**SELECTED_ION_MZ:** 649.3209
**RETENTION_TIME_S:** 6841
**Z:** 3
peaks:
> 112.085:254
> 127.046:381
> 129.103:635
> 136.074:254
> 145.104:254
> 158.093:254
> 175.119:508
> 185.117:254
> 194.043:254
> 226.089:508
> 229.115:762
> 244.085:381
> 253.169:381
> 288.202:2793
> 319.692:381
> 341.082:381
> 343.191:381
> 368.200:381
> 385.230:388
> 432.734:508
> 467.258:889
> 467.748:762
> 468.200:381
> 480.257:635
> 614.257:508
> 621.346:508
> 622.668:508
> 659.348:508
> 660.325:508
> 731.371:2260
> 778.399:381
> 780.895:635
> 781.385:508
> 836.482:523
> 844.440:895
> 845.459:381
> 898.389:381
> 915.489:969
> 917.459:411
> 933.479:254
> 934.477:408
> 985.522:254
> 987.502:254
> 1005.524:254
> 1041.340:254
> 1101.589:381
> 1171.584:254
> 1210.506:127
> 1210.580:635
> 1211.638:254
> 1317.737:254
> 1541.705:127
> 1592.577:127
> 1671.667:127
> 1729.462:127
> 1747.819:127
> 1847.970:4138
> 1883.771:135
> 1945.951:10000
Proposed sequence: VERPRPES(ph)AIAENEIR
Match probability: 0.99
Calculated mass: 1944.9419 Da; Mass error: -0.5 ppm; Bond coverage: 10 of 15; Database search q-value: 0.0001; Stretches of unproven order: V1-E2, P4-R5, P6-E7, E12-E14
Fragment assignments:
y(1): 175.119
y(2): 288.202
y(5): 660.325
y(6): 731.371
y(7): 844.440
y(8): 915.489
y(13)++: 781.385
b(2): 229.115
b(5)++: 319.692
b(7)++: 432.734
y(1)-NH3: 158.093
b(3)-NH3: 368.200
b(5)-NH3: 621.346
b(8)-H3PO4: 933.479
b(8)-H3PO4++: 467.258
b(12)-H3PO4++: 659.348
b(14)-H3PO4++: 780.895
parent: 1945.951
internal PRPE: 480.257

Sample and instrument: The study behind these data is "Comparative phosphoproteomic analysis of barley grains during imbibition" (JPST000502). Recorded for this sample: organism: Hordeum vulgare; strain: Golden Promise; material: embryo; extract: phosphopeptide enrichment (HAMMOC, titania). Peptides were produced with trypsin as the protease. Instrument used: TripleTOF 5600.